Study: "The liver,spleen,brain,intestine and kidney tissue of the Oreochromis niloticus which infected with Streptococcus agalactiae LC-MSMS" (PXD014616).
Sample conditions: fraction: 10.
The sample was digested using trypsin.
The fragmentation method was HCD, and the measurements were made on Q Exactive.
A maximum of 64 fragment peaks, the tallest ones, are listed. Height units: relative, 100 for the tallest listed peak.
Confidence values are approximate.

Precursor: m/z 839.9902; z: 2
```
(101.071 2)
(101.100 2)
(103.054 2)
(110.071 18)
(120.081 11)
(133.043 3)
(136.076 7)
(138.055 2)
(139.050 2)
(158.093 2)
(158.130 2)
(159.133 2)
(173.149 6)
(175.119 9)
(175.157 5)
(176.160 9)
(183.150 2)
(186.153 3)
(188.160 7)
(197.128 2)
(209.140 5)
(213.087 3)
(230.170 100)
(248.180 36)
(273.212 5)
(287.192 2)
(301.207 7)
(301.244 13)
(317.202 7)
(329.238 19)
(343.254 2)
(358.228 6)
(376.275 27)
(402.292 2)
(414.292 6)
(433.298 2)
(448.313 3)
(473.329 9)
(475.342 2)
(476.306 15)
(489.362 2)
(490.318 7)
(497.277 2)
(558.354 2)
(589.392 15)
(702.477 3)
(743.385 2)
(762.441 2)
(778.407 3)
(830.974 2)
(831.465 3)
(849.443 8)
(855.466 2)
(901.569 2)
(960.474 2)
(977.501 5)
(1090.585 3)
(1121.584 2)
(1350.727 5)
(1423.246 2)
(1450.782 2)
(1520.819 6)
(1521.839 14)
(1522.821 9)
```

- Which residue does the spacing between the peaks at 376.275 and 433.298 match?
  Difference 57.023, in line with glycine (G) (residue mass 57.021).

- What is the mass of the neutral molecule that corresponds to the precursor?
  It comes to 1677.966 Da, via (m/z − 1.00728) × 2.

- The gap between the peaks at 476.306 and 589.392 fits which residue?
  Spacing 113.086 -> leucine or isoleucine (L/I), residue mass 113.084.

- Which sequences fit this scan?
  [TMT6plex]-VFLIQAC[Carbamidomethyl]QGGK[TMT6plex]
Estimated probability: 0.99

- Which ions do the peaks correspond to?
  y1 at 376.275, y2 at 433.298, y3 at 490.318, y5 at 778.407, y6 at 849.443, y7 at 977.501, y8 at 1090.585, y10 at 1350.727, b1 at 329.238, b2 at 476.306, b3 at 589.392, b4 at 702.477, b6 at 901.569, y7-NH3 at 960.474, a1 at 301.244, a2 at 448.313, Imm-Q at 101.071, Imm-F at 120.081, Imm-C(cam) at 133.043, tag ion at 230.170

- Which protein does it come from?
  Caspase-8 (LOC100702676, A0A669C9Y7), residues 349 to 359.

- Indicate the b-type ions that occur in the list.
  b1, b2, b3, b4 and b6.